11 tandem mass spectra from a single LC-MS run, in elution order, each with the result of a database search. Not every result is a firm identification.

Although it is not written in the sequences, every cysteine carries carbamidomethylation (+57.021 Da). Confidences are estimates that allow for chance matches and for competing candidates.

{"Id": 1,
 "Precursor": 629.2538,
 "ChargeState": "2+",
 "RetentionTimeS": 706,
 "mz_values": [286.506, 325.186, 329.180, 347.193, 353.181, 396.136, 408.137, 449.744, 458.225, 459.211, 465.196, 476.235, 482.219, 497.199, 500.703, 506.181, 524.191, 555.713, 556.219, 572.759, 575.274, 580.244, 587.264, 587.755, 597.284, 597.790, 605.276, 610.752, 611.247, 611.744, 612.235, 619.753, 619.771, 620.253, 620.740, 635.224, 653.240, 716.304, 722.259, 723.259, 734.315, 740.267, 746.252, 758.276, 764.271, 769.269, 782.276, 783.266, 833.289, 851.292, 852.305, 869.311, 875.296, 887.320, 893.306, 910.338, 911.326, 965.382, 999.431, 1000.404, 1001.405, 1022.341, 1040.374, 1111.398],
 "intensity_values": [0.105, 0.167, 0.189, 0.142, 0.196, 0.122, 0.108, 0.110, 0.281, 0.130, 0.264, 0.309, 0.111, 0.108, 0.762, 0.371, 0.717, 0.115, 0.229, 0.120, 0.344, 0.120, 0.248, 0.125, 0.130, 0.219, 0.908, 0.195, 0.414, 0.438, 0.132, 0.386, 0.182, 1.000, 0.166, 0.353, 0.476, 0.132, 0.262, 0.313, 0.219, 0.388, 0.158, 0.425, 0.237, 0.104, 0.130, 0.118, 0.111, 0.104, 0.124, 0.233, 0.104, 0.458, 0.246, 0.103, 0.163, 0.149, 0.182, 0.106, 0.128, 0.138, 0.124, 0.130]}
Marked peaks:
y3 347.193
y4 476.235
y5 605.276
y6 734.315
y7 887.320
y8 1000.404
y8 2+ 500.703
b4 524.191
b5 653.240
b6 782.276
b7 911.326
b8 1040.374
b9 1111.398
y3-H2O 329.180
y4-H2O 458.225
y4-NH3 459.211
y5-H2O 587.264
y6-H2O 716.304
y7-H2O 869.311
y9-NH3 2+ 556.219
b3-H2O 353.181
b4-H2O 506.181
b5-H2O 635.224
b6-H2O 764.271
b7-H2O 893.306
b8-H2O 1022.341
prec-H2O 2+ 620.253
prec-NH3 2+ 620.740
int. LE(al)E 396.136
y8 M+1 1001.405
Matches:
#1 EQLEEEEEAK with an aluminium ion in place of three protons (+23.958 Da); the site is not settled (90%)
Protein match: Myosin-9 (MYH9, P35579)

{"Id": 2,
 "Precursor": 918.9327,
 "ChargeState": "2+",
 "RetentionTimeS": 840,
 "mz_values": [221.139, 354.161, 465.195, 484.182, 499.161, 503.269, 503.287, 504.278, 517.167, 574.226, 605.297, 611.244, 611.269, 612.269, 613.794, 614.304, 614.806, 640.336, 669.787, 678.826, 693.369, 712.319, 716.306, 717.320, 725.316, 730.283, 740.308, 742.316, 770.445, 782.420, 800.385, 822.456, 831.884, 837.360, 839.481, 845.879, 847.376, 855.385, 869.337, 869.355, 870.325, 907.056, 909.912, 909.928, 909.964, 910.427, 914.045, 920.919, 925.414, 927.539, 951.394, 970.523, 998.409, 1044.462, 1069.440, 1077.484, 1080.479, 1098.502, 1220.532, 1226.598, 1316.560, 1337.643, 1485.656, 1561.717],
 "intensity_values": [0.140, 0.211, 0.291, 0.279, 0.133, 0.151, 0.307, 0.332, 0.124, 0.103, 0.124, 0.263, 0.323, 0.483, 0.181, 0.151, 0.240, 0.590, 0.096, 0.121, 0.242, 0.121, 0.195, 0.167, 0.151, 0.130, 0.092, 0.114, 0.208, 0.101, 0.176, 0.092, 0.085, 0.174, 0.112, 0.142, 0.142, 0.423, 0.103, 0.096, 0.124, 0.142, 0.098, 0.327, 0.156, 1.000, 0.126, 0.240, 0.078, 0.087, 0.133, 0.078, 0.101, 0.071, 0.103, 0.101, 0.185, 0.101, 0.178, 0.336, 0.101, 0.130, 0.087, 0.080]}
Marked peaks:
y4 503.287
y5 640.336
y7 839.481
y10 1226.598
y10 2+ 613.794
y11 1337.643
b5 611.269
b6 740.308
b7 869.355
b8 998.409
b9 1069.440
b13 1561.717
b14 2+ 845.879
y7-NH3 822.456
y10-NH3 2+ 605.297
y12-NH3 2+ 725.316
b3-NH3 354.161
b11-H2O 1316.560
b12-NH3 2+ 716.306
b14-NH3 2+ 837.360
a6 712.319
prec-H2O 2+ 909.928
prec-NH3 2+ 910.427
Matches:
#1 EQLEE(-h2o)EEEAKHNLEK (55%)
#2 EQLE(-h2o)EEEEAKHNLEK (10%)
#3 EQLEEEEE(-h2o)AKHNLEK (10%)
#4 E(-h2o)QLEEEEEAKHNLEK (5%)
Localization is not certain.

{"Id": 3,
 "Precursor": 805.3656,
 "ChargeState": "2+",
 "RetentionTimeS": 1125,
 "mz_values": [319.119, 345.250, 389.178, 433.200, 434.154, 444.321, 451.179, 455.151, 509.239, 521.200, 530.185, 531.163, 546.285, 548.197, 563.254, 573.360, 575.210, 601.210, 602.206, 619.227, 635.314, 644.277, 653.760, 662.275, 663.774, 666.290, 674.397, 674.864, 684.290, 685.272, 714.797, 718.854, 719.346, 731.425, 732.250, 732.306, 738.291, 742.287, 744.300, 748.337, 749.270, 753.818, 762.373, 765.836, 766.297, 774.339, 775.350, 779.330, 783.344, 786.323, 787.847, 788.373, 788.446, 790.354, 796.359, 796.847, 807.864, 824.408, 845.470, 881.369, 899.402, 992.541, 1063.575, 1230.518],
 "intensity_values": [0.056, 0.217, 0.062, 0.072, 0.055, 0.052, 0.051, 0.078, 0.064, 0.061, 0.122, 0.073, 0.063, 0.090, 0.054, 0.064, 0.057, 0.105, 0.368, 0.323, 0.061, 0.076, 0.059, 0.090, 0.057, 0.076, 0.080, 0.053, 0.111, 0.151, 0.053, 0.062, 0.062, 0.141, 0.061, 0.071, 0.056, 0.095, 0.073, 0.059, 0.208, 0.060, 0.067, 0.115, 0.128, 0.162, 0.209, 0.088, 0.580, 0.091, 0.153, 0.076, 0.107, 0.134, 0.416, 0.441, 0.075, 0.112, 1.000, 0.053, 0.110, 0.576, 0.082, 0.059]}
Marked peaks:
y3 433.200
y4 546.285
y5 685.272
y6 786.323
y7 899.402
y10 1230.518
y11 2+ 684.290
y12 2+ 748.337
b4 509.239
b7 824.408
b5-NH3 563.254
prec-H2O 2+ 796.359
prec-NH3 2+ 796.847
Matches:
#1 NKHEAMITDLEER with an aluminium ion in place of three protons (+23.958 Da); the site is not settled (75%)

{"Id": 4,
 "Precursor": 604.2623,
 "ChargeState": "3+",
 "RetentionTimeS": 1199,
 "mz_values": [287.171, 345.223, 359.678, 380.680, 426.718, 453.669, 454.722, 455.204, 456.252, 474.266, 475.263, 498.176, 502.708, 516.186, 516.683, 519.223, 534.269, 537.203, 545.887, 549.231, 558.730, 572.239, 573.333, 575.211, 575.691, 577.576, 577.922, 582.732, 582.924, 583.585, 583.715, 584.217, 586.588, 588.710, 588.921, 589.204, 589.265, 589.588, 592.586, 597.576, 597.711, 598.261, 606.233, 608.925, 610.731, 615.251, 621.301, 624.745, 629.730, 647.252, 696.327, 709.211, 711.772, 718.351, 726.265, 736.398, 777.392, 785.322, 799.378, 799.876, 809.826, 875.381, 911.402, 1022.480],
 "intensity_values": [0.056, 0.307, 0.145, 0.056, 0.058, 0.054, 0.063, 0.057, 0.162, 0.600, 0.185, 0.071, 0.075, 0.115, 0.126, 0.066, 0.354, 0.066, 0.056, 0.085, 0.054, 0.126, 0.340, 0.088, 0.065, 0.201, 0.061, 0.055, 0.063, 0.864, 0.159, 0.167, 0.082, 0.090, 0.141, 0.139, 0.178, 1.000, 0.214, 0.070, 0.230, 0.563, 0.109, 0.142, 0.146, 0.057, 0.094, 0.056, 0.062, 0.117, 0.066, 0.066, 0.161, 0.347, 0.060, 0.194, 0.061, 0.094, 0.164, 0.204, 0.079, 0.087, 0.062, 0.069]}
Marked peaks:
y3 345.223
y4 474.266
y5 573.333
y5 2+ 287.171
y6 736.398
y7 875.381
y4-H2O 456.252
b10-H2O 2+ 610.731
b14-H2O 2+ 809.826
prec-H2O 3+ 598.261
Matches:
#1 NKDQGTYEDYVEGLR, carrying an aluminium ion in place of three protons (+23.958 Da) at an undetermined site (40%)

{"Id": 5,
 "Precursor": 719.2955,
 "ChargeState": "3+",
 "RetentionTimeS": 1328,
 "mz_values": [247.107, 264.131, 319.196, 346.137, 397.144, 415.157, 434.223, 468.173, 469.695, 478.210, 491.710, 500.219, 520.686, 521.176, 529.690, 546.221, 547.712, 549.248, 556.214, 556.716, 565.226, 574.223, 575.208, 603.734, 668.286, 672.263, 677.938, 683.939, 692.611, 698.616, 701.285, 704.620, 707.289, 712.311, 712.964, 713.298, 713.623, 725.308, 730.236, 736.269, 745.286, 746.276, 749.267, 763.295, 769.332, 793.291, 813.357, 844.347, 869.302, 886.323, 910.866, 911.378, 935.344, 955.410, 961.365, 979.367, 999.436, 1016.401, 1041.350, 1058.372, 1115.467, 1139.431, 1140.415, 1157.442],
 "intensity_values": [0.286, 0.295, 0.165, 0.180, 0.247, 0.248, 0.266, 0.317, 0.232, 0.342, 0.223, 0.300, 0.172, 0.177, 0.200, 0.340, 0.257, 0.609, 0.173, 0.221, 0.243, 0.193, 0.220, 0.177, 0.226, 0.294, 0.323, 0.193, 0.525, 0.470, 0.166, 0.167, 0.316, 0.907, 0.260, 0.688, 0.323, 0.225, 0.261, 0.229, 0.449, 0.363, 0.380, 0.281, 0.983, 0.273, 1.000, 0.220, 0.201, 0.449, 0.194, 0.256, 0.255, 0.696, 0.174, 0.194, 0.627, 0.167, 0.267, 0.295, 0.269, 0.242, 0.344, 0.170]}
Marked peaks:
y3 319.196
y4 434.223
y5 549.248
y6 712.311
y7 813.357
y8 999.436
y8 2+ 500.219
b7 763.295
b10 1058.372
b11 1157.442
y8-NH3 2+ 491.710
b3-NH3 346.137
b5-H2O 574.223
b5-NH3 575.208
b7-H2O 745.286
b7-NH3 746.276
b8-H2O 844.347
b10-NH3 1041.350
b11-H2O 1139.431
b11-NH3 1140.415
a2 264.131
prec-NH3 3+ 713.623
int. ANDN 415.157
Matches:
#1 QYANDNGVDGVWTYDDATK, carrying an aluminium ion in place of three protons (+23.958 Da) at an undetermined site (40%)

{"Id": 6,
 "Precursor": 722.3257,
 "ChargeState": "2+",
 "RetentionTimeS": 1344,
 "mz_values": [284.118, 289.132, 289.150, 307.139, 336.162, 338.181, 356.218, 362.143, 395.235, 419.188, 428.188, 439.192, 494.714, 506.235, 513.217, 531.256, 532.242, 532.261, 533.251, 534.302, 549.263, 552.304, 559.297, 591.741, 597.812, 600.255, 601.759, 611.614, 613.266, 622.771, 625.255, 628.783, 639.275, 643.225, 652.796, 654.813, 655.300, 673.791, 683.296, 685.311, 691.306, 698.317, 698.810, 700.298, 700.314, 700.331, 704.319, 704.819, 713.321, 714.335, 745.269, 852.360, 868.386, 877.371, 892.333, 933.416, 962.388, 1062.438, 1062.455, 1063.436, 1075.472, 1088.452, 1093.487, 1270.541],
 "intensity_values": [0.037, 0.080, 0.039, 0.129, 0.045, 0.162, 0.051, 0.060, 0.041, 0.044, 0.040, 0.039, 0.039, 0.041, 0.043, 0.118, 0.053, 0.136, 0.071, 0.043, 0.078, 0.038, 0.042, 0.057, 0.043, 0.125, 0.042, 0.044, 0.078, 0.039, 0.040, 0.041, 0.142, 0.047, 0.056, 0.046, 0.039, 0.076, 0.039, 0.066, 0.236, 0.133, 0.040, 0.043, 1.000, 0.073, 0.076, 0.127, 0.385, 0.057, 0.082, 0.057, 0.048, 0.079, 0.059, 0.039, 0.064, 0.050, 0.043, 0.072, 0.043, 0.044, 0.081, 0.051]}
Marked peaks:
y2 307.139
y4 549.263
y6 745.269
y7 892.333
b3 338.181
b5 552.304
y2-H2O 289.132
y4-H2O 531.256
y4-NH3 532.242
y9-H2O 1088.452
y10-H2O 2+ 613.266
b5-H2O 534.302
b8-H2O 877.371
b8-H2O 2+ 439.192
prec-H2O 2+ 713.321
Matches:
#1 SLHTLFGDELCK and an aluminium ion in place of three protons (+23.958 Da), position not fixed by the fragments (40%)

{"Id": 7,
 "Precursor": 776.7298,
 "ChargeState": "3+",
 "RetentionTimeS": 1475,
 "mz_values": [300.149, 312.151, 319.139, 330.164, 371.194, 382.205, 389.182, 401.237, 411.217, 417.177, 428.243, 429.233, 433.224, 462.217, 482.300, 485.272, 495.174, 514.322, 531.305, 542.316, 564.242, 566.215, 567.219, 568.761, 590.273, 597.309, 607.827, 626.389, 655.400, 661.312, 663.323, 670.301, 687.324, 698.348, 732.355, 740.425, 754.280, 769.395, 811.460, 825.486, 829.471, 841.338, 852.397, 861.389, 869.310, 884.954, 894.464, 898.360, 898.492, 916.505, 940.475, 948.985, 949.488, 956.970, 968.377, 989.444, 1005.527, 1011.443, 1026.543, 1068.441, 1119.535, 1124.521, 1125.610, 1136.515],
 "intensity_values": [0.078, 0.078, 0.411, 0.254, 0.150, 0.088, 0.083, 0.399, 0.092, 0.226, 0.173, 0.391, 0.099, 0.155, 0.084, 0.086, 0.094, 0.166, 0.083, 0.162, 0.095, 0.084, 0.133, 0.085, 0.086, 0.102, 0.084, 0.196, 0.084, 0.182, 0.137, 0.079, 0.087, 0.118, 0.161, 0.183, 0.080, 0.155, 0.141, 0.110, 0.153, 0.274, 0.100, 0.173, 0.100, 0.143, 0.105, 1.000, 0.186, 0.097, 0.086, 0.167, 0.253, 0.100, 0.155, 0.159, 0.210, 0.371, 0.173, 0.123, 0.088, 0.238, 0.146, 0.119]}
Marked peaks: none made
Matches: unassigned

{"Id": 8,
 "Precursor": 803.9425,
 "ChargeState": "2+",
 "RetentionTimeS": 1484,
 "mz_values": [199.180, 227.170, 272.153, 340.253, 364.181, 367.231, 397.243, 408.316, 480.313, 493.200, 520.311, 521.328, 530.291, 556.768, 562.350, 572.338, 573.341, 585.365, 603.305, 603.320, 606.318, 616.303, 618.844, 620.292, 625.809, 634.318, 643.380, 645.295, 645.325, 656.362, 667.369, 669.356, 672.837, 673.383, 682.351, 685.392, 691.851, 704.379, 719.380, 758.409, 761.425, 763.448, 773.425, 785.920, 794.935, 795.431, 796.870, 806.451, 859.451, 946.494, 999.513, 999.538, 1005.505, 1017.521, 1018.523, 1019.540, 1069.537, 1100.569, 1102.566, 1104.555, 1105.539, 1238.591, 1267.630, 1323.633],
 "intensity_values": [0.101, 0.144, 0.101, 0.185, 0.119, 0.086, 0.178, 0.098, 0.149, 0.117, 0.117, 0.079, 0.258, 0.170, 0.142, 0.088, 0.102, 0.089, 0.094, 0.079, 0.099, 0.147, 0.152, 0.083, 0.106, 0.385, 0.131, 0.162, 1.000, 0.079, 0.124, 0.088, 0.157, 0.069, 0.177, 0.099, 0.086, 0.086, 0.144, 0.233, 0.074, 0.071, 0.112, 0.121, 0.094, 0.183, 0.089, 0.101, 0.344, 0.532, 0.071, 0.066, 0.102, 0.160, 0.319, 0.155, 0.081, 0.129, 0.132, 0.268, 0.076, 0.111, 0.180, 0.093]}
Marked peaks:
y7 645.325
y8 758.409
y9 859.451
y10 946.494
y11 1017.521
y12 1104.555
y13 1267.630
y13 2+ 634.318
b2 227.170
b3 340.253
y11-H2O 999.513
y13-NH3 2+ 625.809
y14-NH3 2+ 682.351
b5-H2O 572.338
b6-H2O 643.380
a2 199.180
prec-H2O 2+ 794.935
prec-NH3 2+ 795.431
int. IYS 364.181
Matches:
#1 LLIYSASTLAS(-h2o)GVSSR (15%)
#2 LLIYSASTLASGVS(-h2o)SR (15%)
#3 LLIYSASTLASGVSS(-h2o)R (10%)
Localization is not certain.

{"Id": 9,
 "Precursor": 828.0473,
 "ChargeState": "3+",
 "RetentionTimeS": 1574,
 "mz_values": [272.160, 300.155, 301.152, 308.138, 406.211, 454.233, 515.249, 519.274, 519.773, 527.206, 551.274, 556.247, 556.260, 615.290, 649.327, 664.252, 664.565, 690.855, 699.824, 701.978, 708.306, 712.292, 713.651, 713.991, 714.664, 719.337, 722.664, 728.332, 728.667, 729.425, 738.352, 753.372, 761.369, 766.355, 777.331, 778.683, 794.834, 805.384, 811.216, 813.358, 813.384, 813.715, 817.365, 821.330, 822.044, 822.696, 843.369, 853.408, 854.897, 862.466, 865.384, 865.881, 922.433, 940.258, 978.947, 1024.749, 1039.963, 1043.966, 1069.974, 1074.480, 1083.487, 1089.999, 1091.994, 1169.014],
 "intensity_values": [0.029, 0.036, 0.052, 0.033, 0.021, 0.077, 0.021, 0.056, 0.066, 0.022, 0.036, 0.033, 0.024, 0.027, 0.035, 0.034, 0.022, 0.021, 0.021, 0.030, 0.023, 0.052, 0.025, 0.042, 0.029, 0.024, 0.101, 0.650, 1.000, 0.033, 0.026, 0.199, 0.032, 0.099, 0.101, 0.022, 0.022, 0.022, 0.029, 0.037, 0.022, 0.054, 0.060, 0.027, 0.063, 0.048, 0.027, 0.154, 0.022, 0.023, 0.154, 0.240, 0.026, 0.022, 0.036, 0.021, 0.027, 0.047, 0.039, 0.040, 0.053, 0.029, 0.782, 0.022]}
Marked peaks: none made
Matches: unassigned

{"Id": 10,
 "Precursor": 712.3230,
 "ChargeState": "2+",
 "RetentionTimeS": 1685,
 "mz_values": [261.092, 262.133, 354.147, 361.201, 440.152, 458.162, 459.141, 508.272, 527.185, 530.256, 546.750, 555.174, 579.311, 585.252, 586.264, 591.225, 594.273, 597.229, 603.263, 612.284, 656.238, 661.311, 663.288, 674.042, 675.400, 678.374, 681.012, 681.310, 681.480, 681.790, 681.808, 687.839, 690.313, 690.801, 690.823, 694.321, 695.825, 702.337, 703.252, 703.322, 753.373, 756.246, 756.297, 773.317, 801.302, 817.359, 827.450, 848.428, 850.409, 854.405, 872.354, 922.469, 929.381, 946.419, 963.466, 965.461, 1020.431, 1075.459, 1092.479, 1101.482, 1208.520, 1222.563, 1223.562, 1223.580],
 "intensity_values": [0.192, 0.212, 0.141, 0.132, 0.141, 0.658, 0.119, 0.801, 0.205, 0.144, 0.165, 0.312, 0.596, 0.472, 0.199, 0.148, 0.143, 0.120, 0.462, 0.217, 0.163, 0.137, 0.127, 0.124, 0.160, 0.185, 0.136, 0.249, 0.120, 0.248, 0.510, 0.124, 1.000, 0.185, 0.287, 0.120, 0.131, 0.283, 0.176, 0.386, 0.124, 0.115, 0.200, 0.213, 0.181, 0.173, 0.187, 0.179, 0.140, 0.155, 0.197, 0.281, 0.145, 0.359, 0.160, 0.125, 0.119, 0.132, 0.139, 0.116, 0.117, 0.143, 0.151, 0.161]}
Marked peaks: none made
Matches: no reliable match

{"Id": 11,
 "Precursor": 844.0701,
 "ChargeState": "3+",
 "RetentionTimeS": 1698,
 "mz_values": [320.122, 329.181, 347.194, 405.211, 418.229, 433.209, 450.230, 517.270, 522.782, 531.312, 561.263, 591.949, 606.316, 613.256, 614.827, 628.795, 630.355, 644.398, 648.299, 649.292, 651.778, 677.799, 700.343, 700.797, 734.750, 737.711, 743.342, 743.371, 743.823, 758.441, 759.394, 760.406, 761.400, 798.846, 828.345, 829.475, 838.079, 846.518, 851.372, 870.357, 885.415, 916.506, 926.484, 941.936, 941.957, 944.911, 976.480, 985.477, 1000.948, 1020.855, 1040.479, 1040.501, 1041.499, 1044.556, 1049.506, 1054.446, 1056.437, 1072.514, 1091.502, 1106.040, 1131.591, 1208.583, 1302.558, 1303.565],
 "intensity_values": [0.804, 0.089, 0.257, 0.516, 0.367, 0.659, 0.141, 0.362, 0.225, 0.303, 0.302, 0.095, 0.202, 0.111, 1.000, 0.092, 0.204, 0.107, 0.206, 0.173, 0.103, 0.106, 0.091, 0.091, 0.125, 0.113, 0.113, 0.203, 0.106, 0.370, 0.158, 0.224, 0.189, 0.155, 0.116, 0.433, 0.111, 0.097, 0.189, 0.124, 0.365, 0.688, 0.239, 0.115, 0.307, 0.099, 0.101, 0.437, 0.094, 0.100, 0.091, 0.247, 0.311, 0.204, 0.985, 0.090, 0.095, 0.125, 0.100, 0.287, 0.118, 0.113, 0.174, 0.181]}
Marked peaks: none made
Matches: no peptide assigned

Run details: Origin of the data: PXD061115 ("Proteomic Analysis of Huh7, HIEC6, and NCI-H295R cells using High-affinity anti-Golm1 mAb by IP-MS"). organism=Homo sapiens. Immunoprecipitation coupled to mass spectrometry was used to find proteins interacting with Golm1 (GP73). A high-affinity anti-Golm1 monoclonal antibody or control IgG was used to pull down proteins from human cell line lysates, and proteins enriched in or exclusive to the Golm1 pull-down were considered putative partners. Recorded for this sample: strain: NCI-H295R; treatment: control IgG pull-down; extract: immunoprecipitation. Proteins were subjected to digestion with trypsin. Spectra were acquired on Bruker Daltonics timsTOF series.